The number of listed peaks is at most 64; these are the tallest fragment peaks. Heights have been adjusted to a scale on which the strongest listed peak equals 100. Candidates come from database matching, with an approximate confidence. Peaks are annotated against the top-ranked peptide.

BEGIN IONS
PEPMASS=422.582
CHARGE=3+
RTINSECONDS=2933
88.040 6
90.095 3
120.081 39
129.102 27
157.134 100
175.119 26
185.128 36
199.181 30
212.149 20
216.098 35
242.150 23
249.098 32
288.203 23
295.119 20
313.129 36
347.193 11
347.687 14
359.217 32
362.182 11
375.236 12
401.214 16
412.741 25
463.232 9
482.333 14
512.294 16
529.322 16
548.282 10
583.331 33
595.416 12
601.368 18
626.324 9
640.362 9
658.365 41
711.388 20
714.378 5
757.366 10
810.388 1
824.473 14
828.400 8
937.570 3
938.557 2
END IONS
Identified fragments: y1 (175.119) | b2 (216.098) | y6-H2O 2+ (347.193) | y6-NH3 2+ (347.687) | y3 (375.236) | y7 2+ (412.741) | y4 (512.294) | y5 (583.331) | y6 (711.388) | y7 (824.473)
Candidate: TNLLLQAHLSR (99%)
Share of listed intensity explained: 25%; Bonds covered: 7 of 10; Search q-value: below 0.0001; Taxon: Mus musculus; Order not fixed by the main ion series: T1-N2, L9-S10

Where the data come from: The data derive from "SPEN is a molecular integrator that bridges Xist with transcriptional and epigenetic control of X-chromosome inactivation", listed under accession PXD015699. The sample analysed here came from Mus musculus. Sample details: material: nuclear extract; extract: GFP-trap immunoprecipitate. The protein sample was treated with trypsin for digestion. Fragment spectra were generated by HCD and measured on Q Exactive HF-X.